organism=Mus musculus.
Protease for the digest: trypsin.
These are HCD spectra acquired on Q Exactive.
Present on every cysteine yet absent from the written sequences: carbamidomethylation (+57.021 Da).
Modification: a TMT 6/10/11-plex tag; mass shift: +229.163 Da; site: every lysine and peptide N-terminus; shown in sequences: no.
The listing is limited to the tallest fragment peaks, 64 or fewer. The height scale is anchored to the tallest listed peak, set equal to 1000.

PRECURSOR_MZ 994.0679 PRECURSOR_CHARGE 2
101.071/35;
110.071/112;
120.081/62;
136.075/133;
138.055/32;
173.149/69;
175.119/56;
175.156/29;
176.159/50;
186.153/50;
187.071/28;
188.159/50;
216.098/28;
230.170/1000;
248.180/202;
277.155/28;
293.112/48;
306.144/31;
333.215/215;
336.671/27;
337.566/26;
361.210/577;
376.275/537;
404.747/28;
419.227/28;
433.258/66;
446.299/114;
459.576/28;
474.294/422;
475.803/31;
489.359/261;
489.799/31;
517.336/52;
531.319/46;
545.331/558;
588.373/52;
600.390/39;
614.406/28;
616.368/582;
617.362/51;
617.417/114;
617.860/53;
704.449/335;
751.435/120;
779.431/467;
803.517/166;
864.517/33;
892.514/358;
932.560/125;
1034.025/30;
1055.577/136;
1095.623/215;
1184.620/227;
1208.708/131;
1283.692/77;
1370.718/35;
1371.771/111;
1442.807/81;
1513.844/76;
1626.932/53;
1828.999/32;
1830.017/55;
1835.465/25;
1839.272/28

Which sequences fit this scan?
MLAAYLYEVSQLK [very strong]

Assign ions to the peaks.
intact tag at 230.170 | b4 at 616.368 | b1 at 361.210 | b3 at 545.331 | y1 at 376.275 | b5 at 779.431 | b2 at 474.294 | b6 at 892.514 | y4 at 704.449 | y2 at 489.359 | b8 at 1184.620 | a1 at 333.215 | y7 at 1095.623 | y5 at 803.517 | b7 at 1055.577 | Y immonium at 136.075 | y8 at 1208.708 | y6 at 932.560 | a5 at 751.435 | y3 at 617.417 | a2 at 446.299 | y9 at 1371.771 | y10 at 1442.807 | b9 at 1283.692 | y11 at 1513.844 | y12 at 1626.932 | a3 at 517.336 | a4 at 588.373 | int(YE) at 293.112 | y3-17 at 600.390 | b10 at 1370.718 | Q immonium at 101.071 | a6 at 864.517 | int(AAY) at 306.144 | int(YL) at 277.155 | int(LAAY) at 419.227 | int(SQ) at 216.098

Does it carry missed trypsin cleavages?
There are none.

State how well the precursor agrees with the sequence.
Using the theoretical m/z of 994.0706, one obtains an error of -2.7 ppm.

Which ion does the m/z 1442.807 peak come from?
You are looking at y10 at m/z 1442.807, which corresponds to the last 10 residues (AYLYEVSQLK), charge 1+.

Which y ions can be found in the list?
y1, y2, y3, y4, y5, y6, y7, y8, y9, y10, y11 and y12.